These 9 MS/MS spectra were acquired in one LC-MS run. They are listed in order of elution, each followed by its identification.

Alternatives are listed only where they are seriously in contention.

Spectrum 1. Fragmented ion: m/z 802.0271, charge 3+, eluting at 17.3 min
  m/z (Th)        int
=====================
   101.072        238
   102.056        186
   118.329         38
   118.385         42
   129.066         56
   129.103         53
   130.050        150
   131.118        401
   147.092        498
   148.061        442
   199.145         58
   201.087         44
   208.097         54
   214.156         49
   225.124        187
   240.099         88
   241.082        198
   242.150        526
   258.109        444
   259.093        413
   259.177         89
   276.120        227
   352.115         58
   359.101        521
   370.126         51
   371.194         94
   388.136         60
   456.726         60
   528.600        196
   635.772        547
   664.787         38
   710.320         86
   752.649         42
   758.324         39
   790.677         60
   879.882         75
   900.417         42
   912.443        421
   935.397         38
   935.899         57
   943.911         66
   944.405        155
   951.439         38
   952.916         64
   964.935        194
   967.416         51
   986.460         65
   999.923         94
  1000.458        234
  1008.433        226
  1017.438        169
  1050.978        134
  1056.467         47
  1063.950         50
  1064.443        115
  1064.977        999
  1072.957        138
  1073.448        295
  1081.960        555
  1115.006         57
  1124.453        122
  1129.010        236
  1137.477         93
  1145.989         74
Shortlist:
  LQETQQERENEREEEAEQE [90%]
Mods: none
What each peak is:
101.072 imm Q
102.056 imm E
130.050 y1-H2O
148.061 y1
201.087 int EA
214.156 a2
225.124 b2-NH3
242.150 b2
258.109 y2-H2O
259.093 y2-NH3
276.120 y2
371.194 b3
388.136 y3-NH3
900.417 b14(2+)
964.935 b15(2+)
1000.458 b16(2+)
1008.433 y16-H2O(2+)
1017.438 y16(2+)
1056.467 b17-NH3(2+)
1064.977 b17(2+)
1072.957 y17-H2O(2+)
1073.448 y17-NH3(2+)
1081.960 y17(2+)
1129.010 b18(2+)
1137.477 y18-NH3(2+)
1145.989 y18(2+)

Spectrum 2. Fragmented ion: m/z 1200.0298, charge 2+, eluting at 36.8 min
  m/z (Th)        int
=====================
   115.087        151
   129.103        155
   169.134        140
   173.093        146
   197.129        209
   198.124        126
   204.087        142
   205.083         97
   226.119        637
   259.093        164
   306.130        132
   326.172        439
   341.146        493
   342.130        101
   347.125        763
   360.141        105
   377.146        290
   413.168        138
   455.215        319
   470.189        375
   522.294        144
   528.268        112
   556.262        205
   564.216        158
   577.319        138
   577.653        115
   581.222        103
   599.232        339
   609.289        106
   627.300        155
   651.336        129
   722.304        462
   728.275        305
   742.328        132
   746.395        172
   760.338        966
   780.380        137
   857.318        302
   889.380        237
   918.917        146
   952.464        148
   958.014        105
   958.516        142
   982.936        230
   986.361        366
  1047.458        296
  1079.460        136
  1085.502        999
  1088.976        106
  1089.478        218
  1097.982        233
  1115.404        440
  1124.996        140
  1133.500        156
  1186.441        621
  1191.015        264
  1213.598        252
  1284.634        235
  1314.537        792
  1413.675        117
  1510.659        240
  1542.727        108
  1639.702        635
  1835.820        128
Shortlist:
  PQDEEEEEEAKPVEPVEETAD [99%]
Mods: none
What each peak is:
169.134 int PV-CO
173.093 int TA
197.129 int PV
198.124 a2
205.083 y2
226.119 b2
259.093 int EE
306.130 y3
326.172 int PVE
341.146 b3
342.130 int EET-H2O
360.141 int EET
455.215 int EPVE
470.189 b4
522.294 int PVEPV
556.262 int PVEET
564.216 y5
581.222 b5-H2O
599.232 b5
627.300 int PVEETA
651.336 int PVEPVE
728.275 b6
742.328 y7-H2O
760.338 y7
857.318 b7
889.380 y8
982.936 b17(2+)
986.361 b8
1047.458 b18(2+)
1085.502 y10
1088.976 b19-H2O(2+)
1089.478 b19-NH3(2+)
1097.982 b19(2+)
1115.404 b9
1124.996 b20-NH3(2+)
1133.500 b20(2+)
1186.441 b10
1191.015 precursor-H2O(2+)
1213.598 y11
1284.634 y12
1314.537 b11
1413.675 y13
1510.659 b13
1542.727 y14
1639.702 b14
1835.820 b16

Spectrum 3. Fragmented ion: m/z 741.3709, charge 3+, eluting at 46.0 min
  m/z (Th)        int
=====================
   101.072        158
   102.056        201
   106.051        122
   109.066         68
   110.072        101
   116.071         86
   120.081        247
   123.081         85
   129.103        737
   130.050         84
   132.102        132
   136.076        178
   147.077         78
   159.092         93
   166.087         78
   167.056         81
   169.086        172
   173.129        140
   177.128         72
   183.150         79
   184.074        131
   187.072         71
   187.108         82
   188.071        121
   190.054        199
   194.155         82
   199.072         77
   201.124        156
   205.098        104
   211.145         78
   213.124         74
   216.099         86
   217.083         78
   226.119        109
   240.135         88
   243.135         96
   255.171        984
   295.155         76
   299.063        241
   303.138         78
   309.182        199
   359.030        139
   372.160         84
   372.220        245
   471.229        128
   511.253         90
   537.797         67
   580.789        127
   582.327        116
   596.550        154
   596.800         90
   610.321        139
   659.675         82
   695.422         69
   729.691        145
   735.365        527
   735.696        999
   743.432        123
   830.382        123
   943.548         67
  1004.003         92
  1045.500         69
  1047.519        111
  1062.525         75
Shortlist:
  QSEVIRAYDTTKQRPDEW [90%]
Mods: none
What each peak is:
101.072 a1
102.056 imm E
136.076 imm Y
159.092 imm W
199.072 b2-NH3
205.098 y1
216.099 b2
471.229 y7-NH3(2+)
580.789 y9(2+)
735.365 precursor-H2O(3+)
735.696 precursor-NH3(3+)
830.382 y6
1004.003 y16(2+)
1045.500 b9-NH3
1047.519 y17(2+)
1062.525 b9

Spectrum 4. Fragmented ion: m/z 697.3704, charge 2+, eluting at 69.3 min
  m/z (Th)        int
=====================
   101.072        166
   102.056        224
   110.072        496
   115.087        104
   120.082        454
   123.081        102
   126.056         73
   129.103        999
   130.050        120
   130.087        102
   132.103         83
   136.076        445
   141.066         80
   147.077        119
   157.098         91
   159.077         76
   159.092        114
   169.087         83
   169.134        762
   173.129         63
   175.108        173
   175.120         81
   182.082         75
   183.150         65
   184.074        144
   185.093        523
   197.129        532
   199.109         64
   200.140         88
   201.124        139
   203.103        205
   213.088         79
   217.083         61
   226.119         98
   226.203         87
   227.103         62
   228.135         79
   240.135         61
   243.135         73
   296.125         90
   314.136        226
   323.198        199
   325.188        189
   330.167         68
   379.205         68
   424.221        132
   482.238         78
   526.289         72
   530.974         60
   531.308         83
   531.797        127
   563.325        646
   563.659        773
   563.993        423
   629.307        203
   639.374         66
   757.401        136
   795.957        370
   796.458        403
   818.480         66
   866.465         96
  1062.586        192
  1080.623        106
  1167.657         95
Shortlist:
  TTEPVSELLKNY [99%]
Mods: none
What each peak is:
102.056 imm E
136.076 imm Y
175.108 a2
182.082 y1
185.093 b2-H2O
203.103 b2
296.125 y2
314.136 b3-H2O
424.221 y3
531.797 y9(2+)
866.465 y7
1062.586 y9

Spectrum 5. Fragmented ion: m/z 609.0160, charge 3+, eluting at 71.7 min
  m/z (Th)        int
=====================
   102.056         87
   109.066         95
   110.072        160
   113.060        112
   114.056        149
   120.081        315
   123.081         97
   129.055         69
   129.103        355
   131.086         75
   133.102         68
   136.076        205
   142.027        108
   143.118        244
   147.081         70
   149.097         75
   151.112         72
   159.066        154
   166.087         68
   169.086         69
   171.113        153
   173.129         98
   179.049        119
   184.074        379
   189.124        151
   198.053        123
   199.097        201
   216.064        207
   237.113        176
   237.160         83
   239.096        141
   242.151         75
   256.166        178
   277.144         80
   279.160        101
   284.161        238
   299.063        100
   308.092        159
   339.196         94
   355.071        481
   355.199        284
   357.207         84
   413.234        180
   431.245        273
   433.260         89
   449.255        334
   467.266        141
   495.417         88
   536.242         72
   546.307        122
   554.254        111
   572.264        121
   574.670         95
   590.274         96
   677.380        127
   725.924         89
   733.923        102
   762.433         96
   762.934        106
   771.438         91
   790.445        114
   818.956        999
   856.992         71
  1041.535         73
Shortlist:
  [+42.0106]-AGIAIKLAKDREAAEGLG [90%]
Mods: acetylation on the N-terminus
What each peak is:
102.056 imm E
114.056 b1
171.113 y2-H2O
189.124 y2
242.151 int GIA
256.166 a3
284.161 b3
355.199 b4
725.924 b14(2+)
762.433 y15-H2O(2+)
762.934 y15-H2O(2+) iso1
771.438 y15(2+)
790.445 b15(2+)
818.956 b16(2+)

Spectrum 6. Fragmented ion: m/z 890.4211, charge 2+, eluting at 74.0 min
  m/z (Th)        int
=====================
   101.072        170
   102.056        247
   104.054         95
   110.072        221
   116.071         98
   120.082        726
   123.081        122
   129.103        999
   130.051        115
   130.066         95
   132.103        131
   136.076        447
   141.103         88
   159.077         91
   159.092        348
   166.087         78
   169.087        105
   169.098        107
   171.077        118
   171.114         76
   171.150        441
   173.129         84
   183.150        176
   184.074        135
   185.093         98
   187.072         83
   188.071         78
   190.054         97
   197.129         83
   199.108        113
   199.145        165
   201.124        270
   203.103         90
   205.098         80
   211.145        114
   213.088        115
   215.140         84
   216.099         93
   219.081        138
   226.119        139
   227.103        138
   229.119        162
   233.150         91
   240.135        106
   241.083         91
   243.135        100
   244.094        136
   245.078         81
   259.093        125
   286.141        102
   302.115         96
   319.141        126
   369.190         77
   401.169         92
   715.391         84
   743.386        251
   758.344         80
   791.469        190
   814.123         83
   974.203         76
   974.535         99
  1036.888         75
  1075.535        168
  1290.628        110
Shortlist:
  RPDNFIFGQSGAGNNW [90%]
Mods: none
What each peak is:
101.072 imm Q
120.082 imm F
159.092 imm W
205.098 y1
216.099 int SGA
302.115 y2-NH3
319.141 y2
369.190 b3
715.391 a6
743.386 b6
1075.535 b9
1290.628 b12

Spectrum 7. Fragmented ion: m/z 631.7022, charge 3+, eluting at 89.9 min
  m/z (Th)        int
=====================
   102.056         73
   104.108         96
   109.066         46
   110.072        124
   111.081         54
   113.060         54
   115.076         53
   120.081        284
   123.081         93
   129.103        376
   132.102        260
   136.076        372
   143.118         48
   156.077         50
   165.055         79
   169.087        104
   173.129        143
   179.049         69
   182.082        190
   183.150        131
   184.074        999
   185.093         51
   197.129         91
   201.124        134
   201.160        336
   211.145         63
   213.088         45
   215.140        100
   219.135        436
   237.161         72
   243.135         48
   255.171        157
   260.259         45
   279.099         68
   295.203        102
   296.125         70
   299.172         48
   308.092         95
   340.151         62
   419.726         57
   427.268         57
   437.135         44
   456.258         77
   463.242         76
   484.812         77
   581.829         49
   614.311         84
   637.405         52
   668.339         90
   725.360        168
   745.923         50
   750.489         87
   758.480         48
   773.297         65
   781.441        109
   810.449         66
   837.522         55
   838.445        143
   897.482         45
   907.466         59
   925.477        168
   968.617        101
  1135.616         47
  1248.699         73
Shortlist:
  GRELPDGLSPLLKNAISL [99%]
Mods: none
What each peak is:
102.056 imm E
132.102 y1
201.124 y2-H2O
219.135 y2
299.172 int NAI
419.726 b8(2+)
427.268 int LKNA
456.258 b4
463.242 b9(2+)
484.812 y9(2+)
637.405 int PLLKNA
668.339 b6
725.360 b7
745.923 b14(2+)
758.480 y7
781.441 b15(2+)
810.449 a8
838.445 b8
897.482 a9
907.466 b9-H2O
925.477 b9
968.617 y9
1135.616 b11
1248.699 b12

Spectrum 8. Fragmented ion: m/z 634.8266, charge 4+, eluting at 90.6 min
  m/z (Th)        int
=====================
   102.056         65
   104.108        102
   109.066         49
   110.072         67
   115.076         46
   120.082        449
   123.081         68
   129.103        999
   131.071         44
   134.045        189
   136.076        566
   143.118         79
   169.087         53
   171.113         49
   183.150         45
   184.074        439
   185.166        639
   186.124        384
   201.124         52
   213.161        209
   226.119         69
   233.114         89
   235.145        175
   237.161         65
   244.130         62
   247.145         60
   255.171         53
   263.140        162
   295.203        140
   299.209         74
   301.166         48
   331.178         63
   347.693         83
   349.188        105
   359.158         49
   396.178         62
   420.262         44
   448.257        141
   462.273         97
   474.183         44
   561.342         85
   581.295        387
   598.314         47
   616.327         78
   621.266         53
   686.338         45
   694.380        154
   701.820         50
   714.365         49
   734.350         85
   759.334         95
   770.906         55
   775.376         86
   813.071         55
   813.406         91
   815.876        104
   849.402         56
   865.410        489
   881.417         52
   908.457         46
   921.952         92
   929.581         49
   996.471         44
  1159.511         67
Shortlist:
  VLDDKDYFLFRDSDILGKYVD [99%]
Mods: none
What each peak is:
120.082 imm F
134.045 y1
136.076 imm Y
143.118 int LG-CO
171.113 int LG
185.166 a2
186.124 int GK
213.161 b2
233.114 y2
235.145 int YV-CO
244.130 int DK
263.140 int YV
299.209 int LGK
347.693 y6(2+)
349.188 int GKY
359.158 int DDK
396.178 y3
448.257 int GKYV
462.273 int LGKY
474.183 int DDKD
581.295 y5
686.338 b6
694.380 y6
714.365 y12(2+)
770.906 y13(2+)
775.376 y19(3+)
813.071 y20(3+)
813.406 y20(3+) iso1
849.402 b7
865.410 b14(2+)
921.952 b15(2+)
996.471 b8

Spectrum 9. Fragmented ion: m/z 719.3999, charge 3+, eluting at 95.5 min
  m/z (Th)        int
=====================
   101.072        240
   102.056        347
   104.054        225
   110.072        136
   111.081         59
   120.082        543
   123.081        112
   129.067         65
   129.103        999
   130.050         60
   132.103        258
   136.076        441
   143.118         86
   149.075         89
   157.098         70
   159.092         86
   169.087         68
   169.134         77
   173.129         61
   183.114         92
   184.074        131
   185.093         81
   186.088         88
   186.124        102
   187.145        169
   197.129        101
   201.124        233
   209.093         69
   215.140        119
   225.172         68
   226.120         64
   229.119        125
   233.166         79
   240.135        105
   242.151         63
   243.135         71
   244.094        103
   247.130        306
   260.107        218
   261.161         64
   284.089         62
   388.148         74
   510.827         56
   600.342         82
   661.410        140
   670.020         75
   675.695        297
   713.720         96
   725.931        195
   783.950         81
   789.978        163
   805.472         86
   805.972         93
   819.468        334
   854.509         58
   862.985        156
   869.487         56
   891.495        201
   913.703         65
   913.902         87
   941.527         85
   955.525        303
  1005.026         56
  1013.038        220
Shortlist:
  [+42.0106]-ASATRVIQKLRNWASGQDL [90%]
Mods: acetylation on the N-terminus
What each peak is:
101.072 imm Q
132.103 y1
159.092 imm W
229.119 y2-H2O
247.130 y2
388.148 int SGQD
713.720 precursor-NH3(3+)
783.950 b13(2+)
819.468 b14(2+)
862.985 b15(2+)
869.487 b8
891.495 b16(2+)
955.525 b17(2+)
1013.038 b18(2+)

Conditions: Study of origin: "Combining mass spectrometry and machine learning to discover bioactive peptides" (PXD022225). Source species: Mus musculus. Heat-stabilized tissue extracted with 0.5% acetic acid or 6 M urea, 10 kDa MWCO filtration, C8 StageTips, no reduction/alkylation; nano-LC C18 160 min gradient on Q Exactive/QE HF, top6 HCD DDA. The sample: material: brain; strain: C57BL/KS; genotype: Lepr db/+; health: lean control; time: age 15 weeks. Keep in mind that nobody digested this sample with a protease before measuring it. Peptides were fragmented with HCD.